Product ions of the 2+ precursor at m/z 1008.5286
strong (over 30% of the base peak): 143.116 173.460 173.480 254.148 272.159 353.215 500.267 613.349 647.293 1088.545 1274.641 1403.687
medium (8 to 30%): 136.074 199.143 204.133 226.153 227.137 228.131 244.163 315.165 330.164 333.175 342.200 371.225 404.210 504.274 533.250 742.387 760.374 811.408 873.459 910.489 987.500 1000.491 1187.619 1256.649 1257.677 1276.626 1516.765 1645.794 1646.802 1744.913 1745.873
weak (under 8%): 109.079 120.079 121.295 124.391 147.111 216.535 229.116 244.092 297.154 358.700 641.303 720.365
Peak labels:
mz,ion
147.111,y1 +K
204.133,y2 +G
333.175,y3 +E
404.210,y4 +A
533.250,y5 +E
647.293,y6 +N
760.374,y7 +L
873.459,y8 +L
987.500,y9 +N
1088.545,y10 +T
1187.619,y11 +V
1274.641,y12 +S
1403.687,y13 +E
1516.765,y14 +L
1645.794,y15 +E
272.159,b2 +(+57.02)-IT
371.225,b3 +V
500.267,b4 +E
613.349,b5 +L
742.387,b6 +E
1256.649,b11
315.165,y3-H2O
254.148,b2-H2O
353.215,b3-H2O
811.408,b7-H2O
910.489,b8-H2O
143.116,a1
244.163,a2
228.131,int. NL
229.116,int. VE
244.092,int. NE
330.164,int. TVE
342.200,int. VEL
1646.802,y15 isotope
Possible sequences:
* (+57.02)-ITVELESVTNLLNEAEGK (likely, 70%)
Measured neutral mass: 2015.043 Da

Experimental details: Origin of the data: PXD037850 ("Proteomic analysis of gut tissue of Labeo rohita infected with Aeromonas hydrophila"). Organism of origin: Labeo rohita. Proteomic comparison of intestine tissue of Labeo rohita (rohu) infected with Aeromonas hydrophila versus PBS-injected controls, sampled 48 hours after challenge. Label-free discovery proteomics on four pooled samples per group, with targeted SRM validation. Sample details: material: intestine tissue; treatment: vehicle (PBS injection); time: 48 hours post infection. The protease used was trypsin. Recorded with HCD fragmentation (instrument: Orbitrap Fusion).